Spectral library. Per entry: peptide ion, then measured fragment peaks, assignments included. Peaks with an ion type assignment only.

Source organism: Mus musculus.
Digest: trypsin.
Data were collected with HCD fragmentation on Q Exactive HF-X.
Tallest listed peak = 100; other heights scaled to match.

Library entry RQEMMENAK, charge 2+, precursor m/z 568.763
(84.045, 4) (E-H2O immonium)
(84.081, 50) (K-NH3 immonium)
(87.056, 28) (N immonium)
(102.056, 15) (E immonium)
(104.053, 19) (M immonium)
(129.103, 100) (y1-H2O)
(130.086, 51) (y1-NH3)
(147.113, 93) (y1)
(200.140, 39) (y2-H2O)
(218.150, 55) (y2)
(315.167, 14) (y3-NH3)
(332.193, 25) (y3)
(403.167, 4) (b6²⁺)
(414.209, 14) (b3)
(461.235, 5) (y4)
(495.708, 6) (b8²⁺)
(545.251, 29) (b4)
(560.250, 38) (precursor-NH3²⁺)
(648.292, 10) (a5)
(676.291, 33) (b5)
(777.339, 11) (a6)
(805.333, 57) (b6)
(891.375, 6) (a7)
(919.374, 52) (b7)
(962.414, 28) (y8-H2O)
(990.411, 23) (b8)
P(correct): 99%

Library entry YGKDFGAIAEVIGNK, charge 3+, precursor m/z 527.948
(120.081, 34) (F immonium)
(129.102, 100) (y1-H2O)
(130.087, 16) (y1-NH3)
(136.076, 34) (Y immonium)
(147.113, 26) (y1)
(261.156, 16) (y2)
(300.155, 16) (int AEV)
(318.177, 47) (y3)
(391.158, 10) (int DFGA)
(431.261, 43) (y4)
(464.211, 7) (b4)
(530.330, 33) (y5)
(659.376, 39) (y6)
(668.304, 9) (b6)
(730.409, 50) (y7)
(739.339, 65) (b7)
(852.422, 12) (b8)
(1052.512, 3) (b10)
P(correct): 99%

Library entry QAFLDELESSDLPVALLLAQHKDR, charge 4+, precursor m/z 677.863
(197.129, 13) (int PV)
(243.134, 11) (int EL)
(245.077, 10) (int DE)
(268.165, 19) (int PVA)
(272.088, 12) (int SSD-H2O)
(290.098, 18) (int SSD)
(347.171, 11) (b3)
(358.160, 9) (int LDE)
(376.187, 8) (int FLD)
(381.249, 14) (int LPVA)
(443.231, 6) (b4-NH3)
(454.273, 13) (y12³⁺)
(494.334, 9) (int PVALL)
(555.299, 13) (y4)
(557.268, 12) (b5-H2O)
(558.259, 12) (b5-NH3)
(575.283, 8) (b5)
(582.845, 21) (y10²⁺)
(680.906, 100) (y12²⁺)
(686.309, 15) (b6-H2O)
(687.303, 14) (b6-NH3)
(704.324, 31) (b6)
(737.451, 16) (y13²⁺)
(754.395, 33) (y6)
(794.955, 15) (y14²⁺)
(795.459, 18) (y14²⁺ isotope)
(817.408, 17) (b7)
(838.481, 17) (y15²⁺)
(867.478, 37) (y7)
(881.993, 33) (y16²⁺)
(937.510, 8) (y17-H2O²⁺)
(946.507, 16) (y17²⁺)
(980.564, 29) (y8)
(1093.646, 17) (y9)
(1164.684, 20) (y10)
(1217.528, 5) (b11-H2O)
(1235.537, 4) (b11)
(1263.761, 5) (y11)
(1360.808, 22) (y12)
P(correct): 99%